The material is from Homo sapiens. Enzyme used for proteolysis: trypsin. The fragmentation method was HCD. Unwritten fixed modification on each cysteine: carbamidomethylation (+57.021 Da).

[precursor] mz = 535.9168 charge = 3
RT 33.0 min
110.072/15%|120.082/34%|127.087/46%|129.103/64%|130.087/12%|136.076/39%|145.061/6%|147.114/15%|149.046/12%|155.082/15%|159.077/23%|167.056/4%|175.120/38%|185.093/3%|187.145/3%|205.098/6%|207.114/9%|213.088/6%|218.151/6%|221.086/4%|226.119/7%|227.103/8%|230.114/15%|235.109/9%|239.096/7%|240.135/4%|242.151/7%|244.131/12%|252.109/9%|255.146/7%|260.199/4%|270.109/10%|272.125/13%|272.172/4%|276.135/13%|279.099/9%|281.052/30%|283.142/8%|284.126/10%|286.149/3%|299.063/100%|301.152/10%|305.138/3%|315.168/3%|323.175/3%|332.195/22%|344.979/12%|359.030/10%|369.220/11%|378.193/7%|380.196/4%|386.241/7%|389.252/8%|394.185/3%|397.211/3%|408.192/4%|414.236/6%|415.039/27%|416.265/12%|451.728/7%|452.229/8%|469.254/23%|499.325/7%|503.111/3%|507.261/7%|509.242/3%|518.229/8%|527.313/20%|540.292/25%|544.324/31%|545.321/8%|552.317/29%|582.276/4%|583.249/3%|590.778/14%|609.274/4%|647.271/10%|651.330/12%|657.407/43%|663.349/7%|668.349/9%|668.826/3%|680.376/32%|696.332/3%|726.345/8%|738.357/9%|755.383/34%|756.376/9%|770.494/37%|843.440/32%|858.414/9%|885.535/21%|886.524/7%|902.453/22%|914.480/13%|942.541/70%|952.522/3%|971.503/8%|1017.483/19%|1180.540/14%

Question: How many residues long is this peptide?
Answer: The peptide has 15 residues.

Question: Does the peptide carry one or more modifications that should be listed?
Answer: Modified: yes (deamidation on N3).

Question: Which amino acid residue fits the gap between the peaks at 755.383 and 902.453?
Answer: Observed difference: 147.070. Matching residue: phenylalanine (F). Residue mass: 147.068.

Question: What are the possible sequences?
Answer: GPN(+0.98)GVYDFSQAHNAK, probability 99%

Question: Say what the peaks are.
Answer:
Imm-H	110.072
Imm-F	120.082
a2	127.087
y1-H2O	129.103
y1-NH3	130.087
Imm-Y	136.076
y1	147.114
b2	155.082
y2	218.151
b3	270.109
internal N(+0.98)GV	272.125
y3-NH3	315.168
y3	332.195
y7++	378.193
internal AHNA	394.185
b5-H2O	408.192
y8++	451.728
y4-NH3	452.229
y4	469.254
y9++	509.242
y5	540.292
y10++	590.778
internal PN(+0.98)GVYD	647.271
y6-NH3	651.330
y6	668.349
y12++	668.826
y13++	726.345
y7-NH3	738.357
y7	755.383
y8	902.453
y9	1017.483
y10	1180.540

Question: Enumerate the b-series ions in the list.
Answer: b2 and b3.

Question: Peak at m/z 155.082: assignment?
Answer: mz=155.082; ion=b2; description=the first 2 residues (GP), charge 1+